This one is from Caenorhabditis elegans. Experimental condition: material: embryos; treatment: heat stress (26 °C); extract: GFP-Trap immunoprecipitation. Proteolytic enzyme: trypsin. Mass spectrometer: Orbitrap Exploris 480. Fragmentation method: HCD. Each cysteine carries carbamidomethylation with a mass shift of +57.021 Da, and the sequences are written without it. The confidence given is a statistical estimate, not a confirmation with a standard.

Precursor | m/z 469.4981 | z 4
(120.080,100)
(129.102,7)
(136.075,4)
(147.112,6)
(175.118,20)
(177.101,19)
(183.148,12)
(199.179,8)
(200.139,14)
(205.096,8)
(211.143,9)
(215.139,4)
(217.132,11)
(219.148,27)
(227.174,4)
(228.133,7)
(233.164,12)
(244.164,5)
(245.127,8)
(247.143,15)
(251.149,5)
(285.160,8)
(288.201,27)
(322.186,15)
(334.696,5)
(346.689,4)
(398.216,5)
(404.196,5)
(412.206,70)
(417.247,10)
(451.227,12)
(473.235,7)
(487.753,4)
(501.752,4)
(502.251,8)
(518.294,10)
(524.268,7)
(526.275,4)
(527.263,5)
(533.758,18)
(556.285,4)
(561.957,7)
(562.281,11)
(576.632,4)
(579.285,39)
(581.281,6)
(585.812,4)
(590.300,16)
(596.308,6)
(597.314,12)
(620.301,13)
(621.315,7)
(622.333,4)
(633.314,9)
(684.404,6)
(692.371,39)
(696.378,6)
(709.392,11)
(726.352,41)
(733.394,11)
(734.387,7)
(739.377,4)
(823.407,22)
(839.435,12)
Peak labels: 175.118 (y1 +R), 288.201 (y2 +I), 417.247 (y3 +E), 518.294 (y4 +T), 533.758 (y9^2), 590.300 (y10^2 +L), 739.377 (y13^2 +QAV), 576.632 (y15^3 +LH), 398.216 (b3 +FLH), 526.275 (b4 +Q), 597.314 (b5 +A), 696.378 (b6 +V), 233.164 (a2), 120.080 (Imm-F)
Best candidate: FLHQAVLNTPVDTEIR and a sodium ion in place of a proton (+21.982 Da), position not fixed by the fragments
P(correct): 90%
Not ruled out: none found
Source protein: Vitellogenin-6 (vit-6, P18948)
Organism: Caenorhabditis elegans